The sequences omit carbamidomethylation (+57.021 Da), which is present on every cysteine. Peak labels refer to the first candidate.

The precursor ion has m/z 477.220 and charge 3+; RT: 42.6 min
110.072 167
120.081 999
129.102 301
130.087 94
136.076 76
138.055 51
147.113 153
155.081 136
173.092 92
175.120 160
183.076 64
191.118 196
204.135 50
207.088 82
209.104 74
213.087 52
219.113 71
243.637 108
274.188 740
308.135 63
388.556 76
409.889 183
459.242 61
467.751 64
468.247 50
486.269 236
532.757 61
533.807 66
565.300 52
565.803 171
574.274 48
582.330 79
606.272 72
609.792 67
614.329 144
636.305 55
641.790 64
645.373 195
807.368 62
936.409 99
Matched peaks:
120.081 → immonium F
175.120 → y1
191.118 → a2
213.087 → int. PD
219.113 → b2
243.637 → y4 2+
274.188 → y2
486.269 → y4
532.757 → y9 2+
574.274 → y10-CH4SO 2+
606.272 → y10 2+
609.792 → y11-CH4SO 2+
641.790 → y11 2+
807.368 → y7
936.409 → y8
Peptide call: FAM(ox)KEM(diox)GTPDVR
Chance of being right: 85%
Alternatives: -
Mods: oxidation on M3 and dioxidation on M6 | Elemental formula: C59H96N16O21S2 | Theoretical neutral mass: 1428.6377 Da | Matched intensity: 54% | Bonds covered: 8 of 11 | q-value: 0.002 | Source protein: Large ribosomal subunit protein eL31 (RPL31, P62899) | Taxon: Homo sapiens | Measured neutral mass: 1428.638 Da

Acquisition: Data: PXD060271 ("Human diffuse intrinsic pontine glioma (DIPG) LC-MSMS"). Source organism: Homo sapiens. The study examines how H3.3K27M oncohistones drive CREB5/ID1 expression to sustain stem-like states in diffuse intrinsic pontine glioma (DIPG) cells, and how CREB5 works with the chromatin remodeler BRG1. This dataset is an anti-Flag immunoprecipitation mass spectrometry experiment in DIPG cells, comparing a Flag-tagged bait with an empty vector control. Digested with trypsin. Mass spectrometer Q Exactive HF, fragmentation HCD.